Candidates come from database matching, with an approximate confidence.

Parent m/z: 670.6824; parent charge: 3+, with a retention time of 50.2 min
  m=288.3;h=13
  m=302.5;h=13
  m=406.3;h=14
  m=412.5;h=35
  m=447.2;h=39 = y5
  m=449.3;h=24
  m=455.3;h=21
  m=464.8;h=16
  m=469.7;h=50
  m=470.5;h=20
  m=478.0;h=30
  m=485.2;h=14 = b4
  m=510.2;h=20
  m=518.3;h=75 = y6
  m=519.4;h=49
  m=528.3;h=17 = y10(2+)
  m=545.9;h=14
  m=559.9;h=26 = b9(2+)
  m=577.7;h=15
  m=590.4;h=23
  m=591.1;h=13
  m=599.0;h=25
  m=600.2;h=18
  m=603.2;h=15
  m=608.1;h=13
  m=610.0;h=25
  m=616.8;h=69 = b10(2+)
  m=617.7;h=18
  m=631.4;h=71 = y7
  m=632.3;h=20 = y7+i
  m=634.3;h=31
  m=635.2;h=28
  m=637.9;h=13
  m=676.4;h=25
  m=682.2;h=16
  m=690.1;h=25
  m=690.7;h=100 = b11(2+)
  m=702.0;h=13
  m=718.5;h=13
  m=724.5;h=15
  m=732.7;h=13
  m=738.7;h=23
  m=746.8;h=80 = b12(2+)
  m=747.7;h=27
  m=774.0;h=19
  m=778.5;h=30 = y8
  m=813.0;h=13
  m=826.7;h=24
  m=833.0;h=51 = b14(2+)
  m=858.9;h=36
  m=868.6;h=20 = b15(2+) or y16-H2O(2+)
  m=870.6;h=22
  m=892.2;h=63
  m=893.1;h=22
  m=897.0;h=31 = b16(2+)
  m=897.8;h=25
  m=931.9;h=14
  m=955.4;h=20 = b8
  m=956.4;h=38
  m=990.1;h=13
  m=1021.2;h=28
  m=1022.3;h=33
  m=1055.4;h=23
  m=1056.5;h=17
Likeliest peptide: (cam)-AKDINQEVYNFLATAGAK (confidence 50%) or AKD(cam)INQEVYNFLATAGAK (confidence 5%)
Neutral mass: 2009.025 Da

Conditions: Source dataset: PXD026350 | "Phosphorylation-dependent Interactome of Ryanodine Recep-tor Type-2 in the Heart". The sample comes from Mus musculus. Recorded for this sample: material: heart ventricle lysate. Proteolytic enzyme: trypsin. Instrument used: LTQ Orbitrap Discovery. Fragmentation used: CID. Fragment m/z values are accurate only to about 0.5.